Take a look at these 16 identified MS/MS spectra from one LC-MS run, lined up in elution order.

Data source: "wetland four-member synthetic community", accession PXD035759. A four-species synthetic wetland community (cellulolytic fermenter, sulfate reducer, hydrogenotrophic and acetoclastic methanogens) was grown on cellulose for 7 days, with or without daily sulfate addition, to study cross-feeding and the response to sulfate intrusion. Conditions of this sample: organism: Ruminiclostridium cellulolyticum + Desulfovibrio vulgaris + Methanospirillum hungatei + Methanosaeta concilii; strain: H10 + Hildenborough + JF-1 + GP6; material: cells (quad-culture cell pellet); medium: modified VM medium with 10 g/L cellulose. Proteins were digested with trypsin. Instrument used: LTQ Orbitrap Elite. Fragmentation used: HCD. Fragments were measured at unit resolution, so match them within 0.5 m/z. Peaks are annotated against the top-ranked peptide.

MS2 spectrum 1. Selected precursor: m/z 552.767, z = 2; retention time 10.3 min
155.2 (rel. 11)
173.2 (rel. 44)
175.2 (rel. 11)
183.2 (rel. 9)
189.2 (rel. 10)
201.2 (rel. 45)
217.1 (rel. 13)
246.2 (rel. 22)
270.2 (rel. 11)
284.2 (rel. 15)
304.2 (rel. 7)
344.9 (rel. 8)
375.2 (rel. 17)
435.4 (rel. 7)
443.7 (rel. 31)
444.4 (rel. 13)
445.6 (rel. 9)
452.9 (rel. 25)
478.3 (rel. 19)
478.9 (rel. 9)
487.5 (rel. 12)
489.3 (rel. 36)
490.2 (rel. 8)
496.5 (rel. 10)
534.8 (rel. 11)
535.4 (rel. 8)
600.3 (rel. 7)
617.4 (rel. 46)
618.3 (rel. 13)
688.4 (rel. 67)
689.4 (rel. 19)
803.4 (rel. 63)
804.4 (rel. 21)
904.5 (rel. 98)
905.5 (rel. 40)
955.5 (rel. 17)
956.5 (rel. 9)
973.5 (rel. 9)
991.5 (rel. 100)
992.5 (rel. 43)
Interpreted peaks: y1 +R at 175.2 | y2 +A at 246.2 | y3 +E at 375.2 | y4 +N at 489.3 | y5 +Q at 617.4 | y6 +A at 688.4 | y6 2+ at 344.9 | y7 +D at 803.4 | y8 +T at 904.5 | y8 2+ at 452.9 | y9 +S at 991.5 | y9 2+ at 496.5 | b2 +IS at 201.2 | y5-NH3 at 600.3 | y9-H2O at 973.5 | y9-H2O 2+ at 487.5 | b2-H2O at 183.2 | b3-H2O at 284.2 | a2 at 173.2 | y4 isotope at 490.2 | y5 isotope at 618.3 | y6 isotope at 689.4 | y7 isotope at 804.4 | y8 isotope at 905.5 | y9 isotope at 992.5
Peptide: ISTDAQNEAR (confidence 99%)
Bond coverage: 9 of 9; Source protein: DNA topoisomerase 1 (topA, B8I3Q9); Precursor neutral mass: 1103.519 Da

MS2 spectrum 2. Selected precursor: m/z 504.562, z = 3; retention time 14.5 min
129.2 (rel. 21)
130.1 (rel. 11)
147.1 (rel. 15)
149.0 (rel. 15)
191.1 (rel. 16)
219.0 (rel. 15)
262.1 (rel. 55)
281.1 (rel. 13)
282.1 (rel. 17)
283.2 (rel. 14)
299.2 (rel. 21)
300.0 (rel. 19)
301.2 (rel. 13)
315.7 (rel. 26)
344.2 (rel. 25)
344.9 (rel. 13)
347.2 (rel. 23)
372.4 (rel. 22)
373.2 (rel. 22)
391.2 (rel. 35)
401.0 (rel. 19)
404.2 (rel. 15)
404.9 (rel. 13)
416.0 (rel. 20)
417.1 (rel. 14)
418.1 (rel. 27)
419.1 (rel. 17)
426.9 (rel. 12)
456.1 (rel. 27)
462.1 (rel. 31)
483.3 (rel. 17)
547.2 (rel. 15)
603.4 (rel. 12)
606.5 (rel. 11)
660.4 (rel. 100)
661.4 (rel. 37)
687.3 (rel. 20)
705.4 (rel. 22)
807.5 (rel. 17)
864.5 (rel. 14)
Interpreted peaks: y1 +K at 147.1 | y2 +D at 262.1 | y3 +E at 391.2 | y5 +VI at 603.4 | y6 +G at 660.4 | y7 +M(+15.99) at 807.5 | y7 2+ at 404.2 | y8 +G at 864.5 | y9 2+ +T at 483.3 | b2 +M(+15.99)A at 219.0 | b3 +Q at 347.2 | b4 +A at 418.1 | b5 +E at 547.2 | b7 +TG at 705.4 | b8 2+ +M(+15.99) at 426.9 | b7-H2O at 687.3 | b7-H2O 2+ at 344.2 | a2 at 191.1 | y6 isotope at 661.4
Peptide: M(+15.99)AQAETGM(+15.99)GVIEDK (confidence 99%)
Bond coverage: 11 of 13; Source protein: Aldehyde-alcohol dehydrogenase (Ccel_3198, B8I0G2); Precursor neutral mass: 1510.664 Da

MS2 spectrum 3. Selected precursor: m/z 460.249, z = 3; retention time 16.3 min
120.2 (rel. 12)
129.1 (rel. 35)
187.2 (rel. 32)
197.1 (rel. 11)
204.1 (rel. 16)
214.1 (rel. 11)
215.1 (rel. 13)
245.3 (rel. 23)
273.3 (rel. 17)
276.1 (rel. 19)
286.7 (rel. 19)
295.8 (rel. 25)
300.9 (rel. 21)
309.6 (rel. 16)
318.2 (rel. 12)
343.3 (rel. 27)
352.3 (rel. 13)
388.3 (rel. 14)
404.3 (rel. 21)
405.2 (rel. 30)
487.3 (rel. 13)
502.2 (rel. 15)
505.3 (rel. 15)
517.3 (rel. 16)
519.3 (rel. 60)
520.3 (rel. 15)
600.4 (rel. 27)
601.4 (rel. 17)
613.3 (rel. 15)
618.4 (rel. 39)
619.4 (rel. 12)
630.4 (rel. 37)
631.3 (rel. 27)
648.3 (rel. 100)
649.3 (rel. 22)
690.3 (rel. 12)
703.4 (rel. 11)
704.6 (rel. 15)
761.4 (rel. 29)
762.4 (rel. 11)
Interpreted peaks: y2 +GK at 204.1 | y3 +N at 318.2 | y4 +S at 405.2 | y5 +N at 519.3 | y6 +E at 648.3 | y7 +I at 761.4 | b2 +FK at 276.1 | b3 +Q at 404.3 | b4 +I at 517.3 | b5 +T at 618.4 | y1-H2O at 129.1 | y2-NH3 at 187.2 | y5-NH3 at 502.2 | b5-H2O at 600.4 | y5 isotope at 520.3 | b5 isotope at 619.4 | y6 isotope at 649.3 | y7 isotope at 762.4
Peptide: FKQITIENSNGK (confidence 99%)
Bond coverage: 9 of 11; Source protein: Uncharacterized protein (Ccel_0254, B8I561); Precursor neutral mass: 1377.725 Da

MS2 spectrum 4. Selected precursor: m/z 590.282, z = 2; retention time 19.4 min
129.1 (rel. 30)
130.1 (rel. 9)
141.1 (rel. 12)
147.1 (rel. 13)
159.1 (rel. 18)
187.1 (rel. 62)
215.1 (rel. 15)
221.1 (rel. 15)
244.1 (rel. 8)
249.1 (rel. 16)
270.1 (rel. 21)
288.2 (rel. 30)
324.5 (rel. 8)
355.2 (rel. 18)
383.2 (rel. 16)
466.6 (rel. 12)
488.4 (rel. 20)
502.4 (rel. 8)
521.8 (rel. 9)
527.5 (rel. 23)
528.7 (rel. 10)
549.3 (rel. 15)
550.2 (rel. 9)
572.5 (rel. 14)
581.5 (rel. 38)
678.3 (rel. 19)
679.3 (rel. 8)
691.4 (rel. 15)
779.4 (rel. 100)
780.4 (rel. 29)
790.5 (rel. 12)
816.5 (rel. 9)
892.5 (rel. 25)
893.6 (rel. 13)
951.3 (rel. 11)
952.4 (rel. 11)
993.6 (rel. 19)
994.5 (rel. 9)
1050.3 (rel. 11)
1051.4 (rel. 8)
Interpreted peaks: y1 +K at 147.1 | y5 at 549.3 | y6 +E at 678.3 | y7 +T at 779.4 | y8 +I at 892.5 | y9 +T at 993.6 | b2 +GE at 187.1 | b3 +T at 288.2 | b5 +IT at 502.4 | y1-H2O at 129.1 | b3-H2O at 270.1 | b4-H2O at 383.2 | a2 at 159.1 | prec-H2O 2+ at 581.5 | y6 isotope at 679.3 | y7 isotope at 780.4 | y8 isotope at 893.6 | y9 isotope at 994.5
Peptide: GETITEAEAMK (confidence 99%)
Bond coverage: 6 of 10; Source protein: DUF218 domain-containing protein (Ccel_2459, B8I623); Precursor neutral mass: 1178.549 Da

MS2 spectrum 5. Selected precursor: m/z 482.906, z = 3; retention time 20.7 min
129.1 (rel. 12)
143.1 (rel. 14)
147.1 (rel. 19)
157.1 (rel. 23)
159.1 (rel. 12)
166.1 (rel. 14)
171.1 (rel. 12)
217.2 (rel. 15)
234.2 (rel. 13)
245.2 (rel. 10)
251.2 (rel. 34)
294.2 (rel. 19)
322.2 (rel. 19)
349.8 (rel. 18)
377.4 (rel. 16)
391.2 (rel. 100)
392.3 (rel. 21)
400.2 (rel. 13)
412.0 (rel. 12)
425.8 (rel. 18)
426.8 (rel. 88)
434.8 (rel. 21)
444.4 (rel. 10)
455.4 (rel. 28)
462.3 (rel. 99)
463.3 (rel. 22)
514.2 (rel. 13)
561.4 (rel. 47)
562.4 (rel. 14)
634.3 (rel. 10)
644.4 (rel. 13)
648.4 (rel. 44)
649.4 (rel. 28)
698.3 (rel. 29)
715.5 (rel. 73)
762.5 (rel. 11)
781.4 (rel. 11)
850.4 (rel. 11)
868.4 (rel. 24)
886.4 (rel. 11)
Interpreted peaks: y1 +K at 147.1 | y2 +F at 294.2 | y3 +P at 391.2 | y4 +A at 462.3 | y5 +V at 561.4 | y6 +S at 648.4 | b3 +ALH at 322.2 | b7 at 698.3 | b7 2+ at 349.8 | b8 2+ +T at 400.2 | b9 +S at 886.4 | y1-H2O at 129.1 | b8-H2O at 781.4 | b9-H2O at 868.4 | b9-H2O 2+ at 434.8 | a2 at 157.1 | y3 isotope at 392.3 | y4 isotope at 463.3 | y5 isotope at 562.4
Peptide: ALHM(+15.99)GGDTSVAPFK (confidence 99%)
Bond coverage: 8 of 13; Source protein: Glucanase (Ccel_0732, B8I7V4); Precursor neutral mass: 1445.696 Da

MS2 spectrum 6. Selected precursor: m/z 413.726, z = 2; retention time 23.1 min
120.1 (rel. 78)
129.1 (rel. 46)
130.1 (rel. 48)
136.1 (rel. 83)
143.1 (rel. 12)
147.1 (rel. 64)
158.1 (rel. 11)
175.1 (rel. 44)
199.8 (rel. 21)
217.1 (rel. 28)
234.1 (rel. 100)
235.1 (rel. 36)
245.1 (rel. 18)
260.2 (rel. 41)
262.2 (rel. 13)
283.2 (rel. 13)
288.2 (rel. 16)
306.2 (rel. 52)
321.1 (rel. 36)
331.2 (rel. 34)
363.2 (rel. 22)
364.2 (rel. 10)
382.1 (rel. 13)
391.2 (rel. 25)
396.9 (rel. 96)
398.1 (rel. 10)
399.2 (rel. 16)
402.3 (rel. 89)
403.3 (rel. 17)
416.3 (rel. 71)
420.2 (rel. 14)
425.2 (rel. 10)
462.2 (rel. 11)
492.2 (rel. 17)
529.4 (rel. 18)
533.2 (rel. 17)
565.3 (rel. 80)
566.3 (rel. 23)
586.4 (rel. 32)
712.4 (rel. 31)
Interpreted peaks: y1 +K at 147.1 | y2 +I at 260.2 | y3 +A at 331.2 | y4 +A at 402.3 | y5 +Y at 565.3 | y5 2+ at 283.2 | y6 +F at 712.4 | b2 +NF at 262.2 | b3 +Y at 425.2 | y1-H2O at 129.1 | b2-NH3 at 245.1 | a2 at 234.1 | Imm-F at 120.1 | Imm-Y at 136.1 | y4 isotope at 403.3 | y5 isotope at 566.3
Peptide: NFYAAIK (confidence 99%)
Bond coverage: 6 of 6; Source protein: Nitroreductase (Ccel_2494, B8I657); Precursor neutral mass: 825.437 Da

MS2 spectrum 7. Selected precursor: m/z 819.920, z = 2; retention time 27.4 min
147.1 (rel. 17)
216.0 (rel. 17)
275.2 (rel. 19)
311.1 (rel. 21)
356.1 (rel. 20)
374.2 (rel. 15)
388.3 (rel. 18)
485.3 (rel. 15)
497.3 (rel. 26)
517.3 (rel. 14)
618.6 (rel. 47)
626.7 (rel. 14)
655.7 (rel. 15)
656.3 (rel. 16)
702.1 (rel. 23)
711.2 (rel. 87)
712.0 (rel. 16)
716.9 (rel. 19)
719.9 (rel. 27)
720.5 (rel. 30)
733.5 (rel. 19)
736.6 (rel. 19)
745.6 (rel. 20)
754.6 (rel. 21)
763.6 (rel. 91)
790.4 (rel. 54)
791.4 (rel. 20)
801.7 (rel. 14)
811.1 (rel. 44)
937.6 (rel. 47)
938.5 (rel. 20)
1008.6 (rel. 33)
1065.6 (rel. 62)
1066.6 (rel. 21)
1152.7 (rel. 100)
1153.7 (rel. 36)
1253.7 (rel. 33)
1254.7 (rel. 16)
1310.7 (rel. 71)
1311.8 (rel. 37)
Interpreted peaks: y1 +K at 147.1 | y2 +K at 275.2 | y3 +L at 388.3 | y4 +E at 517.3 | y6 +DT at 733.5 | y7 +G at 790.4 | y8 +F at 937.6 | y9 +A at 1008.6 | y10 +G at 1065.6 | y11 +S at 1152.7 | y12 +T at 1253.7 | y13 +G at 1310.7 | y14 2+ +Q at 719.9 | y15 2+ +S at 763.6 | y15-H2O 2+ at 754.6 | b3-H2O at 311.1 | y5 or y12-H2O 2+ at 618.6 | prec-H2O 2+ at 811.1 | y7 isotope at 791.4 | y8 isotope at 938.5 | y10 isotope at 1066.6 | y11 isotope at 1153.7 | y12 isotope at 1254.7 | y13 isotope at 1311.8
Peptide: ISQGTSGAFGDTELKK (confidence 99%)
Bond coverage: 14 of 15; Source protein: Cellulosome anchoring protein cohesin region (Ccel_0733, B8I7V5); Precursor neutral mass: 1637.825 Da

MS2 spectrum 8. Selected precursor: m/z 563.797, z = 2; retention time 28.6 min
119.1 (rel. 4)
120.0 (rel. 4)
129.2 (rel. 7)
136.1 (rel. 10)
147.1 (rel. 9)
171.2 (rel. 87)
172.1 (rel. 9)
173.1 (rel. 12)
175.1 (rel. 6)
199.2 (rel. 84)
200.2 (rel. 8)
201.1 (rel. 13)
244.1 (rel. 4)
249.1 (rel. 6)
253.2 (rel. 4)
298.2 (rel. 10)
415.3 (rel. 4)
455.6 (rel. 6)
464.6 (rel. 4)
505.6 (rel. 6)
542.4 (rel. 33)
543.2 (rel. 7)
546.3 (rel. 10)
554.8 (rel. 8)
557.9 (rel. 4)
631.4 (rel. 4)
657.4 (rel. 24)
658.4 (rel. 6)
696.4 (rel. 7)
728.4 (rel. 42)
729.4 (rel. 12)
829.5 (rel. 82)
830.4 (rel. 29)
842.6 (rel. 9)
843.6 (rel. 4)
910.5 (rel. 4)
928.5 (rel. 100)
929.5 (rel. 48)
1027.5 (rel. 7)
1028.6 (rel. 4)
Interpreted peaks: y1 +R at 175.1 | y4 +GFY at 542.4 | y5 +D at 657.4 | y6 +A at 728.4 | y7 +T at 829.5 | y7 2+ at 415.3 | y8 +V at 928.5 | y9 +V at 1027.5 | b2 +VV at 199.2 | b3 +V at 298.2 | y8-H2O at 910.5 | a2 at 171.2 | prec-H2O 2+ at 554.8 | Imm-F at 120.0 | Imm-Y at 136.1 | y4 isotope at 543.2 | y5 isotope at 658.4 | y6 isotope at 729.4 | y7 isotope at 830.4 | y8 isotope at 929.5 | y9 isotope at 1028.6
Peptide: VVVTADGFYR (confidence 99%)
Bond coverage: 7 of 9; Source protein: Acetate--CoA ligase (acsA, F4C0Q1); Precursor neutral mass: 1125.579 Da

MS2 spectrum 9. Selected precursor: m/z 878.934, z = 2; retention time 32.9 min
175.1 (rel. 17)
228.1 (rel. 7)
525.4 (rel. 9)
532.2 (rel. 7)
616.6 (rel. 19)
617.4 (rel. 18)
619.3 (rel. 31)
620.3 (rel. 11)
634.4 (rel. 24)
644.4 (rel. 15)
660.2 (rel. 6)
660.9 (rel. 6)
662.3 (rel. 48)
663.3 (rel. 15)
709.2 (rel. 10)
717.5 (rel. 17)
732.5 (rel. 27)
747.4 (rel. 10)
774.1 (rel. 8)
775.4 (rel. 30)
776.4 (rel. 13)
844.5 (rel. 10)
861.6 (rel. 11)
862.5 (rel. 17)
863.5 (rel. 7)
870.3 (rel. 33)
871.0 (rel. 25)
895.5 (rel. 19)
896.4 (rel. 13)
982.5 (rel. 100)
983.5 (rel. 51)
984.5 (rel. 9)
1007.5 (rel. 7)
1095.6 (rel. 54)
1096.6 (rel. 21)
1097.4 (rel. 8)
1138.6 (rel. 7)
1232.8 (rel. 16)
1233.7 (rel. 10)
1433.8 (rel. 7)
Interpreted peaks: y1 +R at 175.1 | y4 +NQD at 532.2 | y5 +S at 619.3 | y6 +I at 732.5 | y7 +Y at 895.5 | y8 +S at 982.5 | y9 +I at 1095.6 | y10 +H at 1232.8 | y12 +NS at 1433.8 | y12 2+ at 717.5 | y13 2+ +I at 774.1 | b5 at 525.4 | b6 +H at 662.3 | b7 +I at 775.4 | b8 +S at 862.5 | b10 +YI at 1138.6 | b6-H2O at 644.4 | b8-H2O at 844.5 | b9-H2O at 1007.5 | a6 at 634.4 | a7 at 747.4 | prec-H2O 2+ at 870.3 | y5 isotope at 620.3 | b6 isotope at 663.3 | b7 isotope at 776.4 | b8 isotope at 863.5 | y7 isotope at 896.4 | y8 isotope at 983.5 | y9 isotope at 1096.6 | y10 isotope at 1233.7
Peptide: (-17.03)-QVINSHISYISNQDR (confidence 99%)
Bond coverage: 10 of 14; Source protein: Cell wall hydrolase/autolysin (Ccel_1350, B8I1A6); Precursor neutral mass: 1755.853 Da

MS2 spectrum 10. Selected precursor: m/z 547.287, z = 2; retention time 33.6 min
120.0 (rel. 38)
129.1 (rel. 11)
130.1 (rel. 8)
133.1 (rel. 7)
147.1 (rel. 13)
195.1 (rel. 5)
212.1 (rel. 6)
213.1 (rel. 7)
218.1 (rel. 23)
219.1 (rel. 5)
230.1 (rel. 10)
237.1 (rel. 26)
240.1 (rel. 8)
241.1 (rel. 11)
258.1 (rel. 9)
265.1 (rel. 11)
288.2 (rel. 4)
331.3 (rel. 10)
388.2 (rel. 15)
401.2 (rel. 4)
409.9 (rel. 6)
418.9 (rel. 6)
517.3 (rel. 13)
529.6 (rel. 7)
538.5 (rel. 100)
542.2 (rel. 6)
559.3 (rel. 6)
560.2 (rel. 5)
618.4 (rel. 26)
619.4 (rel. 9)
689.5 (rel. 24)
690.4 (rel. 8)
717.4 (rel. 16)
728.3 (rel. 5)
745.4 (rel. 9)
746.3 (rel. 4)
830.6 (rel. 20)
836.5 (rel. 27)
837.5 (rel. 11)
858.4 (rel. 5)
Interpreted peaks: y1 +K at 147.1 | y2 +A at 218.1 | y3 +I at 331.3 | y4 +W at 517.3 | y5 +T at 618.4 | y6 +A at 689.5 | y7 +F at 836.5 | y7 2+ at 418.9 | b2 +QE at 258.1 | y1-H2O at 129.1 | y7-H2O 2+ at 409.9 | b2-H2O at 240.1 | b2-NH3 at 241.1 | b3-NH3 at 388.2 | b5-H2O at 559.3 | b6-H2O at 745.4 | b7-H2O at 858.4 | a2 at 230.1 | prec-H2O 2+ at 538.5 | Imm-F at 120.0 | y5 isotope at 619.4 | y6 isotope at 690.4 | y7 isotope at 837.5
Peptide: QEFATWIAK (confidence 99%)
Bond coverage: 7 of 8; Source protein: SLH domain-containing protein (Ccel_0288, B8I595); Precursor neutral mass: 1092.559 Da

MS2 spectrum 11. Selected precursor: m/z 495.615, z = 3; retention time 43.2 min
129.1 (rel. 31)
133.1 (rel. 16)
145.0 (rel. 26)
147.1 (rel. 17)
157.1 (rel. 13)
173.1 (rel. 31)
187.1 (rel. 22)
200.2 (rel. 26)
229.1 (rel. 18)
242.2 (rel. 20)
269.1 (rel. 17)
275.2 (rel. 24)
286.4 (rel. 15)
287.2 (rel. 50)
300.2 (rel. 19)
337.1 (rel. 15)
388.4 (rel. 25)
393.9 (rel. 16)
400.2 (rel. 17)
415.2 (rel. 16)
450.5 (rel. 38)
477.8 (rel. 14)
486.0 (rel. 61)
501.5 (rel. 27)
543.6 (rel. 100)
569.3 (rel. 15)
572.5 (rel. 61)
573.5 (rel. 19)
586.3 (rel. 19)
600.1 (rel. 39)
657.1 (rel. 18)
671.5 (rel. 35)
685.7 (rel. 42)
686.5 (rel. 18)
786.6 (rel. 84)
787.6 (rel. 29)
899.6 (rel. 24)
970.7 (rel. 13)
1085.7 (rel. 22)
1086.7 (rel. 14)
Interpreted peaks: y1 +K at 147.1 | y2 +K at 275.2 | y3 +L at 388.4 | y4 +L at 501.5 | y5 +A at 572.5 | y6 +V at 671.5 | y7 +D at 786.6 | y7 2+ at 393.9 | y8 +L at 899.6 | y8 2+ at 450.5 | y9 +A at 970.7 | y9 2+ at 486.0 | y10 +D at 1085.7 | y10 2+ at 543.6 | y11 2+ +I at 600.1 | y12 2+ +N at 657.1 | y13 2+ +G at 685.7 | b2 +DG at 173.1 | b3 +N at 287.2 | b4 +I at 400.2 | b6 +DA at 586.3 | y1-H2O at 129.1 | b3-H2O at 269.1 | b6-NH3 at 569.3 | a2 at 145.0 | y5 isotope at 573.5 | y7 isotope at 787.6 | y10 isotope at 1086.7
Peptide: DGNIDALDVALLKK (confidence 99%)
Bond coverage: 13 of 13; Source protein: Glucanase (Ccel_0734, B8I7V6); Precursor neutral mass: 1483.823 Da

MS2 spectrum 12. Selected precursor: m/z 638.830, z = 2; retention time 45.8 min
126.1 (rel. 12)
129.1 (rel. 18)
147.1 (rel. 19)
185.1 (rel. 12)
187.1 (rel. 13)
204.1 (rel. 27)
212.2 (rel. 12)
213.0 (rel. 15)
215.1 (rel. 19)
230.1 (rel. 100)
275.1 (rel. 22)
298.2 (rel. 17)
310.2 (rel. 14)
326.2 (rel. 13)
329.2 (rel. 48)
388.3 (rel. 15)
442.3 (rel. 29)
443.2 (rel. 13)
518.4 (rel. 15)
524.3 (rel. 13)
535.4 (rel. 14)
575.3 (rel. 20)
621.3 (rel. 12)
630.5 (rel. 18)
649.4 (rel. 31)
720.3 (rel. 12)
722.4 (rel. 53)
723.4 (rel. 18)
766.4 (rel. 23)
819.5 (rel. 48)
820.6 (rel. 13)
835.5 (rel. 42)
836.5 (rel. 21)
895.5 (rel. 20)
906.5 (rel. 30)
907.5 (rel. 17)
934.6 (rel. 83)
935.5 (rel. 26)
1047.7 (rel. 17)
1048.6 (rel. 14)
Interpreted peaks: y1 +K at 147.1 | y2 +G at 204.1 | y3 +A at 275.1 | y4 +L at 388.3 | y5 +F at 535.4 | y6 +N at 649.4 | y8 +GL at 819.5 | y9 +D at 934.6 | y10 +I at 1047.7 | y10 2+ at 524.3 | b2 +DN at 230.1 | y1-H2O at 129.1 | y2-NH3 at 187.1 | y5-NH3 at 518.4 | b2-H2O at 212.2 | b2-NH3 at 213.0 | b3-NH3 at 326.2 | y8 isotope at 820.6 | y9 isotope at 935.5 | y10 isotope at 1048.6
Peptide: DNIDGLNFLAGK (confidence 99%)
Bond coverage: 9 of 11; Source protein: Glucose-6-phosphate isomerase (pgi, B8I1X3); Precursor neutral mass: 1275.645 Da

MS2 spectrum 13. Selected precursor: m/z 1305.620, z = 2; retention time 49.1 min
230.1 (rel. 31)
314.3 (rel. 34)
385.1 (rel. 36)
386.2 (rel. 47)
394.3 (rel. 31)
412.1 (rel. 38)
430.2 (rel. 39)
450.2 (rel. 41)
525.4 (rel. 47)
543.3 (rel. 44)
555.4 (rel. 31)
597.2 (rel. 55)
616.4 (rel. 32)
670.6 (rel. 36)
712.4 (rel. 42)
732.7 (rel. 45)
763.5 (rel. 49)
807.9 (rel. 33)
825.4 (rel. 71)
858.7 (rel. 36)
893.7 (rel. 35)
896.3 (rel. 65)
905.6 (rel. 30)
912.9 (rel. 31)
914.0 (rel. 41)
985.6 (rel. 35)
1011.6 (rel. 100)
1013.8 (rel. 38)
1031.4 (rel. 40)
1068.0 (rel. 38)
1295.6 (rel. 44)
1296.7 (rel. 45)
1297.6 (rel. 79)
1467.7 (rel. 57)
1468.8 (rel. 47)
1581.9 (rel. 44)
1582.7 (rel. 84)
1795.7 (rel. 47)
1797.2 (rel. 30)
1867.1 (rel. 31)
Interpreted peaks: y4 at 450.2 | y5 +F at 597.2 | y6 +D at 712.4 | y7 +L at 825.4 | y8 +A at 896.3 | y9 +D at 1011.6 | y12 +GQV at 1295.6 | y14 +GD at 1467.7 | y15 +N at 1581.9 | y17 +DV at 1795.7 | y18 +A at 1867.1 | b5 at 430.2 | b6 +L at 543.3 | b5-H2O at 412.1 | b6-H2O at 525.4 | a3 at 230.1 | prec-H2O 2+ at 1296.7 | y14 isotope at 1468.8
Peptide: LSGTALSNADVNGDGQVDALDFATMK (confidence 99%)
Bond coverage: 13 of 25; Source protein: Endo-1,4-beta-xylanase (Ccel_0750, B8I7X1); Precursor neutral mass: 2609.225 Da

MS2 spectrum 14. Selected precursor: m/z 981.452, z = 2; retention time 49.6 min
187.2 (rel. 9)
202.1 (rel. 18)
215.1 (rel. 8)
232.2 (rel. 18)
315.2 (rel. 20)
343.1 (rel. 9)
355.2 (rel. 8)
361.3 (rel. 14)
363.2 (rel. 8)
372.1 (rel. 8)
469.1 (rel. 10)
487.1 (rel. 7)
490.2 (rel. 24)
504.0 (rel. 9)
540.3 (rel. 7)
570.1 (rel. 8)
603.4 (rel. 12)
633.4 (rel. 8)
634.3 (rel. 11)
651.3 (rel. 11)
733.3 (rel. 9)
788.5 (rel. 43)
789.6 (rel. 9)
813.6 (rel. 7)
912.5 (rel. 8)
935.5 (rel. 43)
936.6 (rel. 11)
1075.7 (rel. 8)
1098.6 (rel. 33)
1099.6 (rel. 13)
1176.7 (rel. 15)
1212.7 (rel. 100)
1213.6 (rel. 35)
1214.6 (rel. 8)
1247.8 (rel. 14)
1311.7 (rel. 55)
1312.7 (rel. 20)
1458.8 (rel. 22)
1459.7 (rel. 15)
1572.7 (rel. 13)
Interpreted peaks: y2 +GR at 232.2 | y3 +E at 361.3 | y4 +E at 490.2 | y5 +I at 603.4 | y7 +GQ at 788.5 | y8 +F at 935.5 | y9 +Y at 1098.6 | y10 +N at 1212.7 | y11 +V at 1311.7 | y12 +F at 1458.8 | y13 +N at 1572.7 | b2 +SN at 202.1 | b6 at 651.3 | y2-NH3 at 215.1 | b4-H2O at 372.1 | b5-NH3 at 487.1 | b6-H2O at 633.4 | b6-NH3 at 634.3 | b7-NH3 at 733.3 | y7 isotope at 789.6 | y8 isotope at 936.6 | y9 isotope at 1099.6 | y10 isotope at 1213.6 | y11 isotope at 1312.7 | y12 isotope at 1459.7
Peptide: SNSTNFVNYFGQIEEGR (confidence 99%)
Bond coverage: 12 of 16; Source protein: Basic membrane lipoprotein (Ccel_1406, B8I1G2); Precursor neutral mass: 1960.889 Da

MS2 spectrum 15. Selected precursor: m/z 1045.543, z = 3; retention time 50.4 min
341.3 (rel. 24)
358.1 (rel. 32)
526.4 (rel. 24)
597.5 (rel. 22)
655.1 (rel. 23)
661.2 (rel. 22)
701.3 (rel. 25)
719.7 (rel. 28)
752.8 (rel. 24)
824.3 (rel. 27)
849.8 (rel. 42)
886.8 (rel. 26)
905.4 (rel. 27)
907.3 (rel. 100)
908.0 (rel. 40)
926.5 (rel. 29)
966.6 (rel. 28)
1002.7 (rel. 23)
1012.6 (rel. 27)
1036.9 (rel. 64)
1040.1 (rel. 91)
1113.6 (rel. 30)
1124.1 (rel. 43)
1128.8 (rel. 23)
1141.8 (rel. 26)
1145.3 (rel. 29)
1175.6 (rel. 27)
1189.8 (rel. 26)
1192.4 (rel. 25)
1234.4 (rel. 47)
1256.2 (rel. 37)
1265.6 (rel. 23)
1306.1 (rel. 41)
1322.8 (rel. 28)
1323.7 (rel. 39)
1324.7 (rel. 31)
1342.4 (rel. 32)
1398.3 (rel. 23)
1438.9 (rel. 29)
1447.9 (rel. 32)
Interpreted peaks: y3 +PNK at 358.1 | y5 +PA at 526.4 | y9 at 926.5 | y13 at 1322.8 | y21 2+ at 1124.1 | y23 2+ +GY at 1234.4 | b3 +KLV at 341.3 | b12 2+ at 655.1 | b16 2+ at 907.3 | y14 2+ or b13 2+ at 719.7 | b15 2+ or y16 2+ at 849.8
Peptide: KLVLTLGYSHPVEMEDPEGIATEVPAPNK (confidence 90%)
Bond coverage: 8 of 28; Source protein: Large ribosomal subunit protein uL6 (rplF, B8I7Z4); Precursor neutral mass: 3133.607 Da

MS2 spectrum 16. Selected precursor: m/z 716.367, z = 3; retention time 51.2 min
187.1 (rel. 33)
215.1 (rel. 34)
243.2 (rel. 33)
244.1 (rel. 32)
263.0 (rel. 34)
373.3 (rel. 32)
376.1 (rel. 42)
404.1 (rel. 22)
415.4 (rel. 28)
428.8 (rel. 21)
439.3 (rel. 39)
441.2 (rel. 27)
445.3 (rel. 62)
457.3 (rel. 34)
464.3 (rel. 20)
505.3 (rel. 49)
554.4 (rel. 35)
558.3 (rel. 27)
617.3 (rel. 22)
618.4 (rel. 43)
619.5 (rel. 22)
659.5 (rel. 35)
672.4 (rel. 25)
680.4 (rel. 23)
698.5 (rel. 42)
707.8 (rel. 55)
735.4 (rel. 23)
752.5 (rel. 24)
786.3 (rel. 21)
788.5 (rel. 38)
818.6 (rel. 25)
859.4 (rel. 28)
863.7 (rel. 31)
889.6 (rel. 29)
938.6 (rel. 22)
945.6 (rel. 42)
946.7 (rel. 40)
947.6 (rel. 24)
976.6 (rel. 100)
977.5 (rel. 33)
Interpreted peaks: y4 at 445.3 | y6 +TL at 659.5 | y7 +E at 788.5 | y8 +T at 889.6 | y9 +S at 976.6 | b2 +DM(+15.99) at 263.0 | b4 +LE at 505.3 | b5 +I at 618.4 | b8 +PTE at 945.6 | b12 2+ at 680.4 | b5 isotope at 619.5 | y9 isotope at 977.5
Peptide: DM(+15.99)LEIPTEIISTETLGNVR (confidence 99%)
Bond coverage: 9 of 18; Source protein: Putative outer membrane protein (Ccel_1549, B8I275); Precursor neutral mass: 2146.079 Da